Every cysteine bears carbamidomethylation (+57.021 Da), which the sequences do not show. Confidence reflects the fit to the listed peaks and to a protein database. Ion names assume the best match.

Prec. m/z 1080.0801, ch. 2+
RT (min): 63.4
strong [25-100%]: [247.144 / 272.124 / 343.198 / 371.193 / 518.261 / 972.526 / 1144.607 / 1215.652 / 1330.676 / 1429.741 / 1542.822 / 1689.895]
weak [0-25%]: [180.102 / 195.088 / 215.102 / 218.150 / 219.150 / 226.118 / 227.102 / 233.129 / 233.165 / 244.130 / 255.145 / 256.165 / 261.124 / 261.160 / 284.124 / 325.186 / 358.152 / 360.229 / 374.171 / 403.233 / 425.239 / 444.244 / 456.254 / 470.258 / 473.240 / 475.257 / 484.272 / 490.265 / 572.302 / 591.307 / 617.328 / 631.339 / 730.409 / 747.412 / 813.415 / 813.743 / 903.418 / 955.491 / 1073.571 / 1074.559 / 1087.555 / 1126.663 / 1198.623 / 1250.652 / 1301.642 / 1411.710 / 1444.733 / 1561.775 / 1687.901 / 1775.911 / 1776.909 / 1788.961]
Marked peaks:
218.15: y2
444.24: y4
591.31: y5
747.41: y6
972.53: y8
1073.57: y9
1144.61: y10
1215.65: y11
1330.68: y12
1429.74: y13
1542.82: y14
1689.90: y15
1788.96: y16
215.10: b2
272.12: b3
371.19: b4
470.26: b5
617.33: b6
730.41: b7
955.49: y8-17
1198.62: y11-17
244.13: a3
343.20: a4
219.15: int VF-28
226.12: int PQ
227.10: int PE
233.17: int FI-28
247.14: int VF
256.17: int GVV
261.16: int FI
360.23: int VFI
374.17: int FPE
403.23: int GVVF
475.26: int FIVD
Top hit: VDGVVFIVDAATPQRFPEAK (confidence 99%)
Molecular formula: C99H155N25O29
Calculated monoisotopic mass: 2158.1423 Da
Explained intensity: 75%
Bonds covered: 15 of 19
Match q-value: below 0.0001
Precursor neutral mass: 2158.146 Da

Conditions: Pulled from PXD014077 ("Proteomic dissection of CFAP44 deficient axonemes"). Taxonomy: Leishmania mexicana MHOM/GT/2001/U1103. Sample conditions: strain: MHOM/GT/2001/U1103 Cas9 T7; material: flagellar skeletons (axonemes) of promastigotes; genotype: parental (Cas9 T7); extract: detergent- and salt-insoluble flagellar skeleton fraction. The proteins were cleaved with trypsin. Spectra from Q Exactive, fragmentation method HCD.